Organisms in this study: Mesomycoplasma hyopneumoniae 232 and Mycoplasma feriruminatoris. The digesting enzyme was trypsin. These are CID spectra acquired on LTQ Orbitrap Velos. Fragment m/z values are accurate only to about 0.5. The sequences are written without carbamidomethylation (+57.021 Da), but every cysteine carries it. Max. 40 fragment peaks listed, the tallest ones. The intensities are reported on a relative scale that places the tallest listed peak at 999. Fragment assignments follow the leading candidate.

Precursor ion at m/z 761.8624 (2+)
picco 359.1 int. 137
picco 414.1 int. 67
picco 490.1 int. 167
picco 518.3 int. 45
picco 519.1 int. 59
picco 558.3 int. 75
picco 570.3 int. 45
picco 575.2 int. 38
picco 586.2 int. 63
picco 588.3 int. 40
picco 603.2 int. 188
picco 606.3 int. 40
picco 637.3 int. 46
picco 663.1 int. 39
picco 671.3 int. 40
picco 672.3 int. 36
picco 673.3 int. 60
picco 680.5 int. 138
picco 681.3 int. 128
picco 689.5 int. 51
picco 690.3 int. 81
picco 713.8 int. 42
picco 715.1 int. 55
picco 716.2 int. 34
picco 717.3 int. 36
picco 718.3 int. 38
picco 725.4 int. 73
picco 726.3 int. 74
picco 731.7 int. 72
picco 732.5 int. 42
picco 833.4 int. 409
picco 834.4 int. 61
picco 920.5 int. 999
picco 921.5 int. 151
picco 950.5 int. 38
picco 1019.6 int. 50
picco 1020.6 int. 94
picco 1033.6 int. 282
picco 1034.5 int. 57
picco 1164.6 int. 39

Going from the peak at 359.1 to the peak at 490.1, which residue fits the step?
The match is methionine (M): gap 131.0, residue mass 131.0.

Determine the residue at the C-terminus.
R, that is, arginine.

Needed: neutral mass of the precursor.
From (m/z − 1.00728) × 2 we get 1521.710 Da.

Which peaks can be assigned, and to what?
m/z 359.1: b3
m/z 490.1: b4
m/z 575.2: a5
m/z 586.2: b5-NH3
m/z 603.2: b5
m/z 637.3: y5
m/z 673.3: b6-NH3
m/z 690.3: b6
m/z 718.3: y6-H2O
m/z 833.4: y7
m/z 834.4: y7 iso1
m/z 920.5: y8
m/z 921.5: y8 iso1
m/z 1033.6: y9
m/z 1034.5: y9 iso1

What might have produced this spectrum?
- DENMISPVDYAIR	0.99

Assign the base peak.
Ion: y8. m/z: 920.5. Corresponds to the last 8 residues (SPVDYAIR), charge 1+.